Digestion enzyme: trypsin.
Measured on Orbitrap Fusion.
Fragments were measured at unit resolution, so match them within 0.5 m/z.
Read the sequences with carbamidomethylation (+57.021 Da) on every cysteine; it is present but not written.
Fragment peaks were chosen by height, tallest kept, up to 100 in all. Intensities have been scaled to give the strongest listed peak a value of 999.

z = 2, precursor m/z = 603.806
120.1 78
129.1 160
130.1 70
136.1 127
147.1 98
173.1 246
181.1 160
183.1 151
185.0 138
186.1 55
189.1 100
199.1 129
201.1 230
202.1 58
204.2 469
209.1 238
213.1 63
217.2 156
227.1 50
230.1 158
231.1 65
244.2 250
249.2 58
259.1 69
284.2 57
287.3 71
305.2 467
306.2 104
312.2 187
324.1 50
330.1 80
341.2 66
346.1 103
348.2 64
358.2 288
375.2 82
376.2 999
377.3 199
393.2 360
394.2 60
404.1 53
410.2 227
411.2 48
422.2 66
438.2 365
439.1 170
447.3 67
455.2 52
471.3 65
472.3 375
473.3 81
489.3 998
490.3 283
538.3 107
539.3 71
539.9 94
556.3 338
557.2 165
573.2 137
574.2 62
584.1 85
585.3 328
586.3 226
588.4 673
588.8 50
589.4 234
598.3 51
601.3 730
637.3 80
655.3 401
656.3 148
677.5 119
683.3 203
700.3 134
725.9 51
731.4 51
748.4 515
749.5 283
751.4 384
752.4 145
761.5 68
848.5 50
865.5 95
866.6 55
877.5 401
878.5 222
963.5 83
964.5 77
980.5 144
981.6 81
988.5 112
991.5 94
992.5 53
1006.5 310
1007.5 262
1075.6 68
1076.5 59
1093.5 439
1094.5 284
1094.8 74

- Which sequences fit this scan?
  LSEEYLNNPK - 99%

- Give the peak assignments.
  748.4 y6 | 1093.5 y9 | 877.5 y7 | 472.3 y4 | 585.3 y5 | 1006.5 y8 | 358.2 y3 | 1094.5 y9 isotope | 749.5 y6 isotope | 244.2 y2 | 173.1 a2 | 201.1 b2 | 878.5 y7 isotope | 312.2 b3-H2O | 129.1 y1-H2O | 183.1 b2-H2O | 136.1 Imm-Y | 147.1 y1 | 963.5 b8 | 473.3 y4 isotope | 330.1 b3 | 1075.6 y9-H2O | 341.2 y3-NH3 | 455.2 y4-NH3 | 731.4 y6-NH3 | 227.1 y2-NH3

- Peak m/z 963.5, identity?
  The annotation at m/z 963.5 is b8, which stands for the first 8 residues (LSEEYLNN), charge 1+.

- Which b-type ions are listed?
  b2, b3 and b8.